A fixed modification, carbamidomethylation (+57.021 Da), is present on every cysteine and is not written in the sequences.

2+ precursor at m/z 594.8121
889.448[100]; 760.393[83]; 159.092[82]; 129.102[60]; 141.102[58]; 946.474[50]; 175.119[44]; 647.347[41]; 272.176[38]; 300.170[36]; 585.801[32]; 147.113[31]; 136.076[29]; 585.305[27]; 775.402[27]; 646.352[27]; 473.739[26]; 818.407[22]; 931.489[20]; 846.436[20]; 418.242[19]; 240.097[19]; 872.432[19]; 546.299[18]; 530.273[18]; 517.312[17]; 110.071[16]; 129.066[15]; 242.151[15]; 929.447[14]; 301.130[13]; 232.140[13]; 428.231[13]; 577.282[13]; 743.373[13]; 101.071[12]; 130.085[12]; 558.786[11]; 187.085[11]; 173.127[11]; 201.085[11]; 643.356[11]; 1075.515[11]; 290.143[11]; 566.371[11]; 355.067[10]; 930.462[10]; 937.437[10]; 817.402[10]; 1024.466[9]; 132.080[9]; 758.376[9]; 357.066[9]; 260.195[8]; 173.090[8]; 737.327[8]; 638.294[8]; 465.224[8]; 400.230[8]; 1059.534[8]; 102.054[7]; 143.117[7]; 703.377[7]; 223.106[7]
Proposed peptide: IWNQTSNIGR
ID confidence: confident, 99%
Monoisotopic mass: 1187.6047 Da | Mass error: +4.1 ppm | Matched intensity: 33% | Backbone bonds with an ion: 6 of 9 | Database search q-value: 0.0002 | Order taken from the database: I1-W2, S6-I8
Ions assigned: immonium Q 101.071; immonium W 159.092; y1+ 175.119; y2+ 232.140; a2+ 272.176; b2+ 300.170; y5+ 546.299; parent-H2O++ 585.801; y6+ 647.347; y7-NH3+ 758.376; y7+ 775.402; y8+ 889.448
Apparently also in the isolation window: AGLWNEVKDR, charge 2, m/z 594.31; its peaks: b2+ 129.066; b3+ 242.151; y2+ 290.143; y3+ 418.242; b4+ 428.231; y4+ 517.312; y5+ 646.352; y6+ 760.393; y7+ 946.474

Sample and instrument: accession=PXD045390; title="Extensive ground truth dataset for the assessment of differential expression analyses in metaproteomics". Proteins were cut into peptides with trypsin. Measured on Orbitrap Exploris 480 (HCD).